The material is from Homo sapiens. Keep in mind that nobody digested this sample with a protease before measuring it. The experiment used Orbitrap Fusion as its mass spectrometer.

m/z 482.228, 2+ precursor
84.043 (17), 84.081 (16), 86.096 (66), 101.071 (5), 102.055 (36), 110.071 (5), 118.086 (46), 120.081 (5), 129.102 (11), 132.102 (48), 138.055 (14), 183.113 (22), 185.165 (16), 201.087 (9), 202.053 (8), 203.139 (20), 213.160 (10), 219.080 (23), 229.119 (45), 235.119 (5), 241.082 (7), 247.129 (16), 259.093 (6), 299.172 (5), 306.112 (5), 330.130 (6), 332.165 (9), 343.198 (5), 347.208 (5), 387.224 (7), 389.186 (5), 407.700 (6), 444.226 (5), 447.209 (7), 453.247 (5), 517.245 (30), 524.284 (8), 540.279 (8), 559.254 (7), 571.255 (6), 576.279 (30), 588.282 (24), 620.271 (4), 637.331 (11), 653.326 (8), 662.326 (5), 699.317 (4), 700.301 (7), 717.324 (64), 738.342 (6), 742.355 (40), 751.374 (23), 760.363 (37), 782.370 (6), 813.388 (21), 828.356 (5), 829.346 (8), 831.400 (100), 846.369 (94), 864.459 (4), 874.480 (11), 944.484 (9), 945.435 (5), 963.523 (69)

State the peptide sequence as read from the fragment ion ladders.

The precursor ion (m/z 482.228, charge 2+) has a neutral mass of 962.441 Da.

The y ions, taken from the C-terminus, build up from water plus a proton (19.018):
y1 118.086: +99.068 = V
y2 247.129: +129.043 = E
y4 447.209: +200.080 = a gap consistent with A + E, or C + P
How far from the last y ion to MH+? 516.24 = an unread stretch

b series, N-terminal end first, starting from the mass of a proton (1.007):
b2 219.080: +218.073 = a gap consistent with A + M(+15.99), or M + S
b3 332.165: +113.085 = L/I
b4 389.186: +57.021 = G
b5 517.245: +128.059 = Q
b6 588.282: +71.037 = A
b7 717.324: +129.042 = E
b8 846.369: +129.045 = E
Step from the last b ion to MH+ less water: 99.07 = V

So far the sequence reads [218.073 Da]LGQAEEV, with masses in place of the unread parts. Each L may be isoleucine.

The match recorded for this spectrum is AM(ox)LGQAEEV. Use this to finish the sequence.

218.073 = AM(ox) (calculated 218.073)
Its calculated mass is 962.438 Da, and the precursor gives 962.441.

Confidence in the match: confident
Identified fragments:
118.09 → y1
247.13 → y2
447.21 → y4
219.08 → b2
332.17 → b3
389.19 → b4
517.25 → b5
588.28 → b6
717.32 → b7
846.37 → b8
229.12 → y2-H2O
453.25 → b5-CH4SO
524.28 → b6-CH4SO
571.26 → b6-NH3
653.33 → b7-CH4SO
699.32 → b7-H2O
700.30 → b7-NH3
782.37 → b8-CH4SO
828.36 → b8-H2O
829.35 → b8-NH3
299.17 → internal LGQ
330.13 → internal AEE
86.10 → L/I immonium
101.07 → Q immonium
102.06 → E immonium
Another precursor seems to contribute: KAFNDPSAL [z=2] - y1 132.10, y2 203.14, b3 347.21, y4 387.22, b5 576.28, b7 760.36, b8 831.40